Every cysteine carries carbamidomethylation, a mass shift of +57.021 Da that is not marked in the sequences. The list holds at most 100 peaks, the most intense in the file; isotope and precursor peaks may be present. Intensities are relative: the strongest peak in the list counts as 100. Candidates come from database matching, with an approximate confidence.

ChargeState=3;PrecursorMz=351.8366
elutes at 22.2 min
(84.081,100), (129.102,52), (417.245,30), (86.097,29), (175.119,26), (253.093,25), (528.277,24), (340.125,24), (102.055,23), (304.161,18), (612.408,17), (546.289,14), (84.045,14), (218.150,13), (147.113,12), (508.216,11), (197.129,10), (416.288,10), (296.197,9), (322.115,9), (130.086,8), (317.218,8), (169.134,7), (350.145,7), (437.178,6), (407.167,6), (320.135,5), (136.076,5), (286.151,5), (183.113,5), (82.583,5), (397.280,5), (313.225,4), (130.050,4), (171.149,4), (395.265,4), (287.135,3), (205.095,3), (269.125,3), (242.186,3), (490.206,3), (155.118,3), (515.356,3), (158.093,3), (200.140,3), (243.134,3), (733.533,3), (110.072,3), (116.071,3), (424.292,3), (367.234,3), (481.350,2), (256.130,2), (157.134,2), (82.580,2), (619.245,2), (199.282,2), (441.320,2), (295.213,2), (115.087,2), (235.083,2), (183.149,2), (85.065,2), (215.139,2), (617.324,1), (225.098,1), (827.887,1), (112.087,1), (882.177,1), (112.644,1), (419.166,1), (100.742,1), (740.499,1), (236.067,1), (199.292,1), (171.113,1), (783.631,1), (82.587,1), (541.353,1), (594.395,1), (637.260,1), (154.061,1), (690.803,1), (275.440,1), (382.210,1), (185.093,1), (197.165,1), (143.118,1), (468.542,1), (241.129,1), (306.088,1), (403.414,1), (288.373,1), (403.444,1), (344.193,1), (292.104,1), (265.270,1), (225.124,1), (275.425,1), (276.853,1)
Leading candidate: DHSPAELER (confidence 99%)
Mods: none
Precursor mass error: -0.7 ppm
Matched intensity: 43%
Backbone bonds with an ion: 7 of 8
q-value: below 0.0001
Species: Schistosoma mansoni
Assignments:
imm E-H2O 84.045
imm L/I 86.097
imm E 102.055
imm H 110.072
imm R-NH3 112.087
y1-NH3+ 158.093
y1+ 175.119
a2+ 225.098
b2-H2O+ 235.083
b2+ 253.093
int. SPA 256.130
y2-H2O+ 286.151
y2-NH3+ 287.135
y2+ 304.161
b3-H2O+ 322.115
b3+ 340.125
y3+ 417.245
b4-H2O+ 419.166
b4+ 437.178
b5-H2O+ 490.206
b5+ 508.216
y4-H2O+ 528.277
y4+ 546.289
y5+ 617.324
b6-H2O+ 619.245
b6+ 637.260
Probably mixed in: KALKPVVVAK (3+, m/z 351.58): y1+ 147.113, b2+ 200.140, y2+ 218.150, b3+ 313.225, y3+ 317.218, y4+ 416.288, b4+ 441.320, y5+ 515.356, y6+ 612.408, y7+ 740.499

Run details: The analysed material came from Schistosoma mansoni. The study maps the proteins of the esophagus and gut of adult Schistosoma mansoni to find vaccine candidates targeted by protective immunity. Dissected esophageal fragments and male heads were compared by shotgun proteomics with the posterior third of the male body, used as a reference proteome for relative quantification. Experimental condition: material: esophageal fragment; time: adult, 45 days after mouse infection. Enzymatic digestion was performed using trypsin.